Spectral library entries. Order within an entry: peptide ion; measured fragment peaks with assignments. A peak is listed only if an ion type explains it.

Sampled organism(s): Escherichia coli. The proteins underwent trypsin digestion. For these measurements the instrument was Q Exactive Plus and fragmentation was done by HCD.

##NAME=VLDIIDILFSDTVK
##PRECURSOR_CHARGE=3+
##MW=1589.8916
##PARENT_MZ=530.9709
120.081  54 Imm-F
129.101  6 y1-H2O
147.113  6 y1
183.113  4 internal TV-H2O
185.164  37 a2
201.123  32 internal TV
213.159  13 b2
229.118  26 internal LD
233.164  6 internal LF-CO
246.179  6 y2
261.160  4 internal LF
328.186  44 b3
342.202  28 internal LDI
347.228  6 y3
403.180  4 internal SDTV
413.276  18 a4
441.270  26 b4
451.183  5 internal FSDT
455.287  6 internal LDII
457.228  19 internal DIID
462.254  4 y4
549.286  56 y5
554.352  6 b5
641.384  5 a6
669.381  33 b6
696.355  100 y6
782.467  4 b7
809.444  28 y7
Conf.: confident, 99%

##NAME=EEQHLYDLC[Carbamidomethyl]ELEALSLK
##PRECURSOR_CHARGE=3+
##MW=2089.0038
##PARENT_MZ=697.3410
147.113  28 y1
173.128  9 internal LS-CO
183.112  5 internal LS-H2O
185.129  5 internal AL
201.086  5 internal EA
201.123  11 internal LS
215.139  13 internal EL-CO
243.134  11 internal EL
254.150  4 internal ALS-H2O
260.197  16 y2
262.086  4 internal C[Carbamidomethyl]E-CO
272.162  5 internal ALS
279.099  5 internal YD
290.080  32 internal C[Carbamidomethyl]E
314.172  11 internal LEA
347.229  49 y3
387.241  9 y7++
391.674  4 b6-H2O++
392.182  4 internal LYD
403.165  15 internal LC[Carbamidomethyl]E
460.311  26 y4
506.204  12 b4-H2O
513.339  4 y5-H2O
522.777  10 y9-H2O++
523.270  4 y9-NH3++
524.214  10 b4
529.239  4 internal HLYD
531.351  55 y5
531.779  4 y9++
609.297  4 a5
619.285  27 b5-H2O
637.298  26 b5
642.383  13 y6-H2O
659.271  4 b10++
660.392  100 y6
773.481  85 y7
782.344  18 b6-H2O
800.354  18 b6
884.508  14 y8-H2O
897.372  54 b7-H2O
902.521  74 y8
915.382  70 b7
1010.456  22 b8-H2O
1028.464  42 b8
1062.550  48 y9
1170.497  4 b9-H2O
1188.480  6 b9
1299.528  13 b10-H2O
1317.548  16 b10
Conf.: confident, 99%

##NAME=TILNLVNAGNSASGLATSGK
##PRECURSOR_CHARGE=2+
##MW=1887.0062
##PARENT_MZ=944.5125
130.086  5 y1-NH3
147.113  6 y1
187.145  32 a2
197.128  17 b2-H2O
200.138  12 internal LN-CO
204.135  7 y2
215.139  38 b2
228.135  31 internal LN
291.166  19 y3
327.203  13 internal NLV
328.224  6 b3
341.220  30 internal ILN
392.213  23 y4
424.258  12 b4-H2O
442.270  27 b4
463.253  32 y5
537.339  13 b5-H2O
538.330  12 b5-NH3
555.351  33 b5
633.355  13 y7
636.409  6 b6-H2O
637.397  6 b6-NH3
654.417  5 b6
720.394  21 y8
791.426  12 y9
839.501  13 b8
878.460  20 y10
992.506  16 y11
1049.526  68 y12
1120.560  45 y13
1216.603  5 y14-H2O
1217.579  11 y14-NH3
1234.602  100 y14
1315.670  4 y15-H2O
1316.648  4 y15-NH3
1333.673  56 y15
1446.748  30 y16
1560.811  7 y17
1673.863  4 y18
Conf.: confident, 99%